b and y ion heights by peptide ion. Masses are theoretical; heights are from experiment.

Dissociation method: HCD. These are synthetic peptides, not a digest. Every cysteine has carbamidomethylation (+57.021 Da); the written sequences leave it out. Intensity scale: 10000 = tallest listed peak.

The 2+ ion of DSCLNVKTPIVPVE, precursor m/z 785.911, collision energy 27
148.060 <200> y1
247.129 <500> y2
344.182 <10000> y3
363.097 <300> b3
443.250 <600> y4
476.181 <200> b4
508.247 <100> b9++
564.790 <100> b10++
590.224 <300> b5
614.324 <200> b11++
653.387 <200> y6
662.850 <400> b12++
689.292 <1000> b6
882.529 <300> y8
918.435 <800> b8
981.598 <200> y9
1095.641 <200> y10
1128.572 <600> b10
1227.640 <2600> b11

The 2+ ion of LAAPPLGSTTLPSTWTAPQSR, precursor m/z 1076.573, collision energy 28
185.128 <100> b2
256.166 <100> b3
353.218 <100> b4
487.262 <800> y4
558.299 <200> y5
563.355 <300> b6
620.377 <200> b7
659.347 <300> y6
707.409 <200> b8
845.426 <200> y7
900.468 <100> y17++
909.504 <200> b10
946.474 <100> y8
948.994 <10000> y18++
984.513 <1000> y19++
1022.588 <700> b11
1130.559 <2500> y10
1243.643 <300> y11
1344.691 <200> y12
1445.738 <200> y13
1532.770 <200> y14
1589.792 <300> y15

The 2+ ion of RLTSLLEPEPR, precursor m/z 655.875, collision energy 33
175.119 <1000> y1
272.172 <10000> y2
498.267 <3799> y4
571.356 <300> b5
627.310 <100> y5
684.440 <500> b6
740.394 <200> y6
813.483 <3999> b7
853.478 <100> y7
910.536 <100> b8
940.510 <200> y8
1039.578 <5698> b9
1041.557 <400> y9
1136.631 <100> b10
1154.642 <600> y10

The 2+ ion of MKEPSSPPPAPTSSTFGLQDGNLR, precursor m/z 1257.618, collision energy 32
175.119 <400> y1
260.143 <500> b2
389.185 <1000> b3
459.267 <2800> y4
486.238 <300> b4
573.270 <200> b5
574.294 <400> y5
654.319 <300> b13++
660.302 <1500> b6
702.353 <400> y6
746.873 <400> y14++
757.355 <500> b7
782.392 <200> y15++
815.437 <200> y7
830.918 <500> y16++
854.408 <200> b8
872.458 <700> y8
879.444 <4500> y17++
927.971 <10000> y18++
971.487 <400> y19++
1019.527 <400> y9
1022.498 <600> b10
1063.529 <900> y21++
1120.575 <300> y10
1207.607 <300> y11
1294.639 <300> y12
1395.686 <100> y13
1492.739 <2700> y14
1563.776 <300> y15
1660.829 <1500> y16
1757.882 <1801> y17
1854.934 <2100> y18